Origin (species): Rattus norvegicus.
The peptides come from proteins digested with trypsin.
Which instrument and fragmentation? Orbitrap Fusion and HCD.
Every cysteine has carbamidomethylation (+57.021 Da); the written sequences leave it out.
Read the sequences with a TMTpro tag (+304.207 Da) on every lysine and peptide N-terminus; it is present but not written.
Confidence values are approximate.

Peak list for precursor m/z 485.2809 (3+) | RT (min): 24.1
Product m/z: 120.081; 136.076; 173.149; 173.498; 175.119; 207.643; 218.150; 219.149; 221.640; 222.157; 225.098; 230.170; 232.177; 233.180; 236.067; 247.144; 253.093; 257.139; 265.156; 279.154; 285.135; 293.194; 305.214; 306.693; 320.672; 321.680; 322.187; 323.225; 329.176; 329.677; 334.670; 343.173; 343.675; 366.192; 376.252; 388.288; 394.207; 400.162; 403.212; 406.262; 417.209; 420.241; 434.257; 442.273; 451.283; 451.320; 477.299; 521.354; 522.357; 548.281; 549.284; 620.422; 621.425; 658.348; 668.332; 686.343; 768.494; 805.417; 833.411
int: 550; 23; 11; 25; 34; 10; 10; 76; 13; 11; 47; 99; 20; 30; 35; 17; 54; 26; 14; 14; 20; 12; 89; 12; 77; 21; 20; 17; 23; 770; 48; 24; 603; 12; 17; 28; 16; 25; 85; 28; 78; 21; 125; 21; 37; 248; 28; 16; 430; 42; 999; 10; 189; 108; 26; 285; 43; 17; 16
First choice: EDHFVAK (confidence 99%)
Precursor error: -0.9 ppm; Explained intensity: 71%; Backbone bonds with an ion: 6 of 6; Order not fixed by the main ion series: none
Annotated peaks:
- y(1), 451.320
- y(2), 522.357
- y(3), 621.425
- y(4), 768.494
- b(1), 434.257
- b(2), 549.284
- b(3), 686.343
- b(3)(2+), 343.675
- b(4), 833.411
- b(4)(2+), 417.209
- b(3)-H2O, 668.332
- b(3)-H2O(2+), 334.670
- a(1), 406.262
- a(3), 658.348
- a(4), 805.417
- int(FV-CO), 219.149
- int(DH-CO), 225.098
- int(FV), 247.144
- int(DH), 253.093
- int(HF-CO), 257.139
- int(HF), 285.135
- int(DHF), 400.162
- immonium F, 120.081
- whole tag, 305.214